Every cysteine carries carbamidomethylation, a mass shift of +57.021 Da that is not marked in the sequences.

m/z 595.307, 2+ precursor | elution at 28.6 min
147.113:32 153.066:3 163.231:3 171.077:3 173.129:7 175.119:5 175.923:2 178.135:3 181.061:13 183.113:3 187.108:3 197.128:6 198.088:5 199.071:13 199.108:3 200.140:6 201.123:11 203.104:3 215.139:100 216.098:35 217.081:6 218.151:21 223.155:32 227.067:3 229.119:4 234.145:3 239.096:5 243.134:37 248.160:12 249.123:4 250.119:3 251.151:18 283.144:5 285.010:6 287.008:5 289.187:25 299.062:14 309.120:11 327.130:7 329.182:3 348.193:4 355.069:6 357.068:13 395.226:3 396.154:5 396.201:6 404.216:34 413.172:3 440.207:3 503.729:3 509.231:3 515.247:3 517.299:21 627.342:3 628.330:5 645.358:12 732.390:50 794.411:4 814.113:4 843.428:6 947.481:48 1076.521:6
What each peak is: 215.139 [a2], 732.390 [y7], 947.481 [y9], 243.134 [b2], 216.098 [internal SQ], 404.216 [y4], 147.113 [y1], 289.187 [y3], 517.299 [y5], 218.151 [y2], 199.071 [internal ES-18], 645.358 [y6], 201.123 [y2-17], 200.140 [y2-18], 843.428 [y8-17], 1076.521 [y10], 217.081 [internal ES], 198.088 [internal SQ-18], 628.330 [y6-17], 229.119 [internal LD], 627.342 [y6-18], 329.182 [internal SQL]
Proposed peptide: LESQSQLDAAK (prob. 0.99)
Modified residues: none | Chemical formula: C49H84N14O20 | Intensity explained: 66% | Bond coverage: 9 of 10 | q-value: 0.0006 | From protein: Ribosome-binding protein 1 (RRBP1, F7D6P8) | Species: Equus caballus | Order not shown by the fragments: S3-Q4

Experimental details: The biological material was derived from Equus caballus. Plasma lysed in Na2CO3 with inhibitors, sonicated, urea/thiourea denatured, reduced (DTT), alkylated (iodoacetamide), Lys-C/trypsin digested, lipids precipitated with formic acid, desalted; processed in batches of 12; LC-MS/MS on Orbitrap (Exactive Plus / Exploris 480). The proteins were cleaved with trypsin. Fragmented using HCD.